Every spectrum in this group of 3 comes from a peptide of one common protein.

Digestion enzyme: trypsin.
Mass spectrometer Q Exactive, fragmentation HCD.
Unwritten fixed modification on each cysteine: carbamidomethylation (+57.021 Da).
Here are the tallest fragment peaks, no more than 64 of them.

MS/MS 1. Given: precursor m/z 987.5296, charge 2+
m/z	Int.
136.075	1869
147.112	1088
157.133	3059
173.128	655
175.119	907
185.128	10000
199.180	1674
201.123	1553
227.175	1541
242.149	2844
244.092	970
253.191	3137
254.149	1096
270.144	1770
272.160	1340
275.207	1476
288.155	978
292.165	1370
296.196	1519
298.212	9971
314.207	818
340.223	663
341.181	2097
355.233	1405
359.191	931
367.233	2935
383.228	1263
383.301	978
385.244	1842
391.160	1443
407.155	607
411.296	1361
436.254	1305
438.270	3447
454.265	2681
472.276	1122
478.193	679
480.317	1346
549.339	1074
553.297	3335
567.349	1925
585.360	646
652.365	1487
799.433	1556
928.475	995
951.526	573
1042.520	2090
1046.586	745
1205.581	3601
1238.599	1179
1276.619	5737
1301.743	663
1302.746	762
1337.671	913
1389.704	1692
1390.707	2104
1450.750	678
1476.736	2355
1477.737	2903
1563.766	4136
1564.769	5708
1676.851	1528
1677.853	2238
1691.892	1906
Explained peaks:
- immonium Y, 136.075
- y1, 147.112
- a2, 157.133
- internal LS-28, 173.128
- b2, 185.128
- internal IL-28, 199.180
- internal LS, 201.123
- internal IL, 227.175
- internal NE, 244.092
- internal SIA-18, 254.149
- internal LSS-18, 270.144
- internal SIA, 272.160
- y2, 275.207
- internal LSS, 288.155
- internal YK, 292.165
- internal ILS-18, 296.196
- b3, 298.212
- internal ILS, 314.207
- internal SSIA, 359.191
- a4, 383.301
- internal AILS, 385.244
- internal NEF, 391.160
- internal YNE, 407.155
- b4, 411.296
- y3, 438.270
- internal AYNE, 478.193
- b5-18, 480.317
- y4, 553.297
- b6-18, 567.349
- b6, 585.360
- y5, 652.365
- y6, 799.433
- y7, 928.475
- y8, 1042.520
- b10, 1046.586
- y9, 1205.581
- y10, 1276.619
- y11, 1389.704
- y11 M+1, 1390.707
- y12, 1476.736
- y12 M+1, 1477.737
- y13, 1563.766
- y13 M+1, 1564.769
- y14, 1676.851
- y14 M+1, 1677.853
Likeliest peptide: IAILSSIAYNEFVDYKK
How sure: very strong
Runners-up: none found

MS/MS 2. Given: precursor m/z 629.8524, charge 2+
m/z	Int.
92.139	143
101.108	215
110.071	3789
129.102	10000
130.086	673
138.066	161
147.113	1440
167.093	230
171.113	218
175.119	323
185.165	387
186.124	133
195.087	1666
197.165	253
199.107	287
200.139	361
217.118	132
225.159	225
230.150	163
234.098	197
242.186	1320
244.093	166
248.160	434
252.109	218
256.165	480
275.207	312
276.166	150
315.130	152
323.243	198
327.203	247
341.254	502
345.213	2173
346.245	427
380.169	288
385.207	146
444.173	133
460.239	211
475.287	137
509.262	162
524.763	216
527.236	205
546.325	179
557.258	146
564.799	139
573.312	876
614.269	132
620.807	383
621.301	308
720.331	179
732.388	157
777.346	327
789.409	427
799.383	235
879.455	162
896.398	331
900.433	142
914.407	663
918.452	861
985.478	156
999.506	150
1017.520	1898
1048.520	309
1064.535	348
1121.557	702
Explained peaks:
- immonium K, 101.108
- y1-18, 129.102
- y1-17, 130.086
- y1, 147.113
- b2-17, 225.159
- b2, 242.186
- y2, 275.207
- internal NEA, 315.130
- b3-18, 323.243
- b3, 341.254
- y3, 346.245
- internal ENEA, 444.173
- y4, 475.287
- y9^2+, 509.262
- y5, 546.325
- y10-17^2+, 564.799
- y10^2+, 573.312
- y7, 789.409
- y8-18, 900.433
- y8, 918.452
- y9-18, 999.506
- y9, 1017.520
Likeliest peptide: LKVENEAEAKK
How sure: very strong
Runners-up: none found
Probably mixed in: HGGGAFSGKDPTK (2+), giving b2 195.087, y2 248.160, b3 252.109, y3 345.213, b5 380.169, y4 460.239, b6 527.236, b7 614.269, y7 732.388, b9 799.383, y8 879.455, b10 914.407, y11 1064.535, y12 1121.557

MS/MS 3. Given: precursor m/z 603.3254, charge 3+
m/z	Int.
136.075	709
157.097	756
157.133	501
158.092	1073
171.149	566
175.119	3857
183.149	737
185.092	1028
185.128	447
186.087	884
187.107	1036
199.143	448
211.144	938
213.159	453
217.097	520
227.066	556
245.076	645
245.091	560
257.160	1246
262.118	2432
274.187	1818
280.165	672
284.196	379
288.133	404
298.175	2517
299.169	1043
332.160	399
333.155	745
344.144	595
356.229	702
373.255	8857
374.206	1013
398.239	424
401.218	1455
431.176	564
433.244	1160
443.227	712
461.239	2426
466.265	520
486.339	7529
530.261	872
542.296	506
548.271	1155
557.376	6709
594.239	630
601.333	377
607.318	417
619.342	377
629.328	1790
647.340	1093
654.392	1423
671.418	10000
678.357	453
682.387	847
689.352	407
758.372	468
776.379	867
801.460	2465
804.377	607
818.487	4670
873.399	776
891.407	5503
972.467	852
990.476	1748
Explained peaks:
- immonium Y, 136.075
- a2, 157.097
- internal AI-28, 157.133
- y1-17, 158.092
- internal VV-28, 171.149
- y1, 175.119
- internal PL-28, 183.149
- b2, 185.092
- internal AI, 185.128
- internal NA, 186.087
- internal SV, 187.107
- internal VV, 199.143
- internal PL, 211.144
- internal IV, 213.159
- internal ED-18, 227.066
- internal ED, 245.076
- y2-17, 257.160
- internal FN, 262.118
- y2, 274.187
- b3-18, 280.165
- internal AIV, 284.196
- b3, 298.175
- internal NAI, 299.169
- internal FNA, 333.155
- internal VED, 344.144
- y3-17, 356.229
- y3, 373.255
- internal PLY, 374.206
- internal NAIV, 398.239
- internal SVED, 431.176
- a4, 433.244
- b4-18, 443.227
- b4, 461.239
- y4, 486.339
- b5-18, 530.261
- b5, 548.271
- y5, 557.376
- a6, 619.342
- b6-18, 629.328
- b6, 647.340
- y6-17, 654.392
- y6, 671.418
- internal PLYSVE, 689.352
- b7-18, 758.372
- b7, 776.379
- y7-17, 801.460
- y7, 818.487
- b8-18, 873.399
- b8, 891.407
- b9-18, 972.467
- b9, 990.476
Likeliest peptide: SPLYSVEDVFNAIVVR
How sure: very strong
Runners-up: none found

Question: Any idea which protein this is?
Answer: Homoserine dehydrogenase (Cthe_1376, A3DF79, Acetivibrio thermocellus).

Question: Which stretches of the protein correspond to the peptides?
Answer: IAILSSIAYNEFVDYKK (201-217), SPLYSVEDVFNAIVVR (267-282), LKVENEAEAKK (346-356).

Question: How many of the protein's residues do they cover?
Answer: The covered part amounts to 44 of 415 residues (11%).